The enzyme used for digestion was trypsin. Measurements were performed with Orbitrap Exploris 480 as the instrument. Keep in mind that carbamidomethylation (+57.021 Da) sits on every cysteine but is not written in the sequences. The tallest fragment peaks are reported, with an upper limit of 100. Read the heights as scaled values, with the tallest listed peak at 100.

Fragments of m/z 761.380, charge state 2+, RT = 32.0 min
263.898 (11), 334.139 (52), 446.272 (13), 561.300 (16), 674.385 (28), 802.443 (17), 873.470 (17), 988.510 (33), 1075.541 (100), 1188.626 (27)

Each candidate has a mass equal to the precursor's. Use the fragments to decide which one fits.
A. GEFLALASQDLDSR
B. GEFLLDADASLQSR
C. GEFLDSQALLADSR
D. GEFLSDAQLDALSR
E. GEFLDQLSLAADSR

D fits best.

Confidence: 0.99
Assignments: [(1075.541, "y10"), (334.139, "b3"), (988.510, "y9"), (674.385, "y6"), (1188.626, "y11"), (802.443, "y7"), (561.300, "y5"), (446.272, "y4")]